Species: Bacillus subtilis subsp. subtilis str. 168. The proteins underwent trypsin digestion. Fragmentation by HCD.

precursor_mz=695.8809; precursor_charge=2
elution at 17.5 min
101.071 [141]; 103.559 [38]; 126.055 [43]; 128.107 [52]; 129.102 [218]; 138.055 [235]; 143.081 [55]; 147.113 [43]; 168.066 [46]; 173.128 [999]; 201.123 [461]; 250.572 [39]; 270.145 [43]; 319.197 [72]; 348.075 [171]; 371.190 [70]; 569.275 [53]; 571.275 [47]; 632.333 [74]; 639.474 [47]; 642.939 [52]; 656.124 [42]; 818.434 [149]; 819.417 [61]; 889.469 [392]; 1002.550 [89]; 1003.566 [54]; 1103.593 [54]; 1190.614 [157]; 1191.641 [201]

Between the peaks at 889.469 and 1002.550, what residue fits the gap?
The interval measures 113.081 and matches leucine or isoleucine (L/I), residue mass 113.084.

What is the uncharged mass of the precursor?
1389.747 Da, i.e. (m/z − 1.00728) × 2.

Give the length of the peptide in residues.
Number of residues: 13.

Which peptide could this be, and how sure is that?
#1 TVSTIANEQKTAK 99%

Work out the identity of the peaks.
m/z 101.07: imm(Q)
m/z 129.10: y1-H2O
m/z 147.11: y1
m/z 173.13: a2
m/z 201.12: b2
m/z 270.15: b3-H2O
m/z 319.20: y3
m/z 371.19: b4-H2O
m/z 818.43: y7
m/z 889.47: y8
m/z 1002.55: y9
m/z 1103.59: y10
m/z 1190.61: y11

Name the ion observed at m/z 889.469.
mz=889.469; ion=y8; description=the last 8 residues (ANEQKTAK), charge 1+